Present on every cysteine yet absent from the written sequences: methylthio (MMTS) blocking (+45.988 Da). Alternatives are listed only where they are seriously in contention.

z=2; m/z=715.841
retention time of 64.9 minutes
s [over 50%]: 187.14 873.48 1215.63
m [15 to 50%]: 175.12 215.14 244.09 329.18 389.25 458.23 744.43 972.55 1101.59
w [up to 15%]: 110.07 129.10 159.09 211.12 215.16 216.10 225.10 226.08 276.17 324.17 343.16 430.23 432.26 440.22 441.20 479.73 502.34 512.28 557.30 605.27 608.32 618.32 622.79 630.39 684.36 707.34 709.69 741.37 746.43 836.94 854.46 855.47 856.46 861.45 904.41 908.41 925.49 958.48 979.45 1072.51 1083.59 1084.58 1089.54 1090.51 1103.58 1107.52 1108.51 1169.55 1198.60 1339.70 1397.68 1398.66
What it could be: {"VSHQAGDCWLIR": "strong"}
Mods: only the fixed ones | Elemental formula: C61H95N19O17S2 | Calculated mass: 1429.6595 Da | Intensity explained: 7% | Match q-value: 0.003 | From protein: Major vault protein (Mvp, Q62667) | Stretches of unproven order: V1-S2, G6-I11
Identified fragments: {"imm H": 110.07, "imm W": 159.09, "y1": 175.12, "b3": 324.17, "y10^2": 622.79, "y7": 908.41, "y8": 979.45, "y9": 1107.52}
Probable second peptide in the scan: ARPFPDGLAEDIDKGEVSAR/3 at m/z 715.03, with y4 432.26, y6 618.32, b7 741.37, b8 854.46, y8 861.45, b9 925.49, b13 1397.68

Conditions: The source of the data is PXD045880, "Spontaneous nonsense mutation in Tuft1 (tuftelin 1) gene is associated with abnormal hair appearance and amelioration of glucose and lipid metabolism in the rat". Source organism: Rattus norvegicus. Conditions of this sample: strain: BXH6 recombinant inbred; material: liver; genotype: wild type. Digestion of the proteins employed trypsin. Instrument used: Orbitrap Exploris 480. Fragmentation used: HCD.